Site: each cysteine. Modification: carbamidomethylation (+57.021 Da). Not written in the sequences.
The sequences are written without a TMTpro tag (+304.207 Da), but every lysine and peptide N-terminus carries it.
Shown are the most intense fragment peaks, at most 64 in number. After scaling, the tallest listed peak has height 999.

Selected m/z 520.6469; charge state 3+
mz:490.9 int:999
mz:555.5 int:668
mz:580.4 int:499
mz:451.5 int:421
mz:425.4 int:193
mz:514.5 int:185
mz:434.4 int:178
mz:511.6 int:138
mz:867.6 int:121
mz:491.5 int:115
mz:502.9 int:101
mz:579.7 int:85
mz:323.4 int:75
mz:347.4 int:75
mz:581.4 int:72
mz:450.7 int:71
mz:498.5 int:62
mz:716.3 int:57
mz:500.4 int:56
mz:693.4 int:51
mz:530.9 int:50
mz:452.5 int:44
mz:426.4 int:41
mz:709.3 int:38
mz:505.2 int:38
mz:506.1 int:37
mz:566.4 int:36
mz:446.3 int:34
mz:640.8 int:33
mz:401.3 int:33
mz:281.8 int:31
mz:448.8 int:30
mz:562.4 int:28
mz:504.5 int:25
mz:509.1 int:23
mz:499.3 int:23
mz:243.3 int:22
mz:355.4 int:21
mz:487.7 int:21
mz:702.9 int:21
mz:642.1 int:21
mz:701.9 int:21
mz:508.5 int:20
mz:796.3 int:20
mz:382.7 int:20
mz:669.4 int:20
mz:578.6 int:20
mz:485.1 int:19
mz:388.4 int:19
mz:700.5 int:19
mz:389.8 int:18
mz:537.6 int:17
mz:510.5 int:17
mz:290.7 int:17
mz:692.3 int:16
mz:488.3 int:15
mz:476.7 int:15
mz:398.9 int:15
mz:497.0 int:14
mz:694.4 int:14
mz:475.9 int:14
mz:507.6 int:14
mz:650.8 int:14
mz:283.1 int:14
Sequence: QYISAIEK, probability 95%
Chemical formula: C59[13C]14H120N12[15N]4O20 | Monoisotopic mass: 1558.9216 Da | Precursor mass error: -1.7 ppm | Bond coverage: 3 of 7 | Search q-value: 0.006 | Taxon: Homo sapiens | Precursor neutral mass: 1558.919 Da
Ion assignments: y1 = 451.5 | y2 = 580.4 | y3 = 693.4 | b5 = 867.6 | b6^2+ = 490.9 | b7^2+ = 555.5 | y2-H2O = 562.4 | b5-H2O^2+ = 425.4 | b5^2+ or y1-NH3 = 434.4 | y1 isotope = 452.5 | y2 isotope = 581.4 | y3 isotope = 694.4

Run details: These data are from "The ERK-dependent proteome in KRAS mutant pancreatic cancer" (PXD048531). Sample organism: Homo sapiens. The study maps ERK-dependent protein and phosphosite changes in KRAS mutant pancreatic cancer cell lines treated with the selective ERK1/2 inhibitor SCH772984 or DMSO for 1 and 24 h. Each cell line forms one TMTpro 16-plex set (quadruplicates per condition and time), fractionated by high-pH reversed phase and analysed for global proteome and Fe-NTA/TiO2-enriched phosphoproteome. Recorded for this sample: material: cultured cells; health: pancreatic ductal adenocarcinoma (KRAS mutant); extract: total peptides (global proteome); multiplexed conditions: SCH772984 1 uM vs vehicle (DMSO), 1 h and 24 h; fraction: 8. Protein digestion was performed with trypsin. Data were collected with CID fragmentation on Orbitrap Fusion Lumos. Expect fragment mass errors of up to 0.5 m/z.